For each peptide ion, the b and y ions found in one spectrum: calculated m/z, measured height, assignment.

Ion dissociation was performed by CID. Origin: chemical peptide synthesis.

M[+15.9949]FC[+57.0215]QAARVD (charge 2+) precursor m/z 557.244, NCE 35
233.113	8	y2
295.111	18	b2
389.214	37	y3
410.193	11	y7++
441.191	43	b7++
455.142	27	b3
460.251	38	y4
483.727	11	y8++
490.726	100	b8++
531.289	23	y5
583.200	7	b4
654.237	8	b5
659.347	18	y6
725.275	24	b6
819.378	29	y7
881.376	19	b7
966.446	2	y8

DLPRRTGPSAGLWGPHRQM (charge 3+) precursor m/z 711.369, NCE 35
668.330	100	y5
725.351	50	y6
849.945	25	b16++
911.430	37	y7

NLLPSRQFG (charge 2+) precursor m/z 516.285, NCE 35
228.134	11	b2
341.218	49	b3
346.180	2	y6++
402.722	11	y7++
459.264	1	y8++
478.769	12	b8++
507.267	6	y4
691.352	100	y6
804.436	17	y7
809.463	2	b7

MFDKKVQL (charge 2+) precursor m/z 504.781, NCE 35
244.166	4	y4++
260.160	7	y2
261.623	3	b4++
279.116	30	b2
308.213	4	y5++
359.229	4	y3
365.727	18	y6++
375.204	6	b6++
394.143	24	b3
439.234	96	b7++
487.324	49	y4
522.238	4	b4
615.419	37	y5
650.333	11	b5
730.446	100	y6
749.401	23	b6
877.514	37	y7

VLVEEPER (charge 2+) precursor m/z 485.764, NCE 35
213.160	36	b2
312.228	11	b3
379.688	25	y6++
401.214	15	y3
436.230	5	y7++
441.271	8	b4
530.257	19	y4
570.313	7	b5
659.299	47	y5
758.368	100	y6
871.452	4	y7

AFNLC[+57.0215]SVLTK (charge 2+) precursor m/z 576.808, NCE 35
219.113	17	b2
248.160	17	y2
333.156	27	b3
361.245	25	y3
446.240	32	b4
460.313	12	y4
467.755	46	y8++
541.289	13	y9++
547.345	33	y5
606.270	15	b5
693.302	6	b6
707.376	100	y6
792.371	11	b7
820.460	45	y7
905.455	16	b8
934.503	93	y8
1006.503	16	b9

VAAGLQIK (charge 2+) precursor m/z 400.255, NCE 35
147.113	1	y1
171.113	32	b2
242.150	6	b3
260.197	1	y2
299.171	1	b4
315.203	4	y6++
388.255	4	y3
412.255	1	b5
501.340	3	y4
540.314	1	b6
558.361	15	y5
629.398	100	y6
653.398	3	b7
700.435	13	y7

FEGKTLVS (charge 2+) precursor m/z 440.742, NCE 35
205.118	3	y2
231.621	1	b4++
277.118	49	b2
334.140	1	b3
388.221	43	b7++
419.250	3	y4
462.235	2	b4
547.345	1	y5
604.366	100	y6
676.366	11	b6
733.409	6	y7
775.435	32	b7

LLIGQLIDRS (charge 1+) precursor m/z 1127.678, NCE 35
340.259	3	b3
377.178	3	y3
397.281	1	b4
490.262	5	y4
525.340	14	b5
603.346	8	y5
638.424	20	b6
731.405	3	y6
751.508	7	b7
788.426	12	y7
866.535	12	b8
901.510	11	y8
1014.594	4	y9
1022.636	100	b9

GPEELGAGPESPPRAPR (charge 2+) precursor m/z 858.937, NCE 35
272.172	6	y2
284.124	3	b3
343.209	12	y3
413.167	6	b4
455.249	1	y8++
499.310	3	y4
503.775	6	y9++
526.251	9	b5
532.286	12	y10++
567.804	7	y11++
583.272	6	b6
596.363	22	y5
652.857	83	y13++
654.309	10	b7
687.836	3	b14++
693.415	42	y6
711.331	14	b8
717.378	80	y14++
723.355	5	b15++
771.881	6	b16++
780.448	100	y7
781.900	41	y15++
830.426	16	y16++
909.490	5	y8
937.426	24	b10
1006.543	21	y9
1024.458	8	b11
1063.564	17	y10
1121.511	3	b12
1134.601	5	y11
1191.623	10	y12
1304.707	2	y13
1374.665	12	b14
1433.750	1	y14
1445.702	19	b15
1542.755	10	b16

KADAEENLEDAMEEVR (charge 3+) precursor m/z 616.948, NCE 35
175.119	3	y1
274.187	12	y2
315.166	3	b3
332.160	12	y5++
367.679	6	y6++
386.203	3	b4
403.230	29	y3
425.192	26	y7++
436.211	15	b8++
489.713	12	y8++
500.733	38	b9++
515.246	15	b5
532.273	74	y4
546.255	9	y9++
558.246	50	b10++
593.765	100	b11++
603.277	9	y10++
644.289	12	b6
659.285	53	b12++
663.313	59	y5
667.798	6	y11++
723.806	38	b13++
734.350	24	y6
758.332	24	b7
767.838	6	y13++
788.328	32	b14++
825.352	6	y14++
837.862	26	b15++
849.377	47	y7
860.870	15	y15++
871.416	21	b8
978.420	15	y8
1000.458	9	b9
1115.485	3	b10
1186.522	9	b11

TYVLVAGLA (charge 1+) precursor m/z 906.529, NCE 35
364.187	2	b3
430.266	1	y5
477.271	3	b4
543.350	1	y6
576.339	7	b5
642.419	2	y7
647.376	10	b6
704.398	15	b7
817.482	100	b8

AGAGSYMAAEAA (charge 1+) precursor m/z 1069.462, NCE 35
432.209	1	y5
507.220	2	b6
563.249	7	y6
638.260	7	b7
709.297	24	b8
726.313	5	y7
780.334	26	b9
813.345	2	y8
909.377	67	b10
941.403	4	y10
980.414	100	b11
998.425	2	y11

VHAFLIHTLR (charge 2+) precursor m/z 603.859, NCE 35
175.119	5	y1
237.135	43	b2
288.203	6	y2
308.172	21	b3
341.208	4	b6++
389.251	13	y3
409.737	2	b7++
455.240	11	b4
460.261	2	b8++
485.795	10	y8++
516.803	6	b9++
526.310	28	y4
554.325	47	y9++
568.324	24	b5
639.394	27	y5
681.408	19	b6
752.478	21	y6
818.467	11	b7
899.546	44	y7
919.515	4	b8
970.583	100	y8
1032.599	6	b9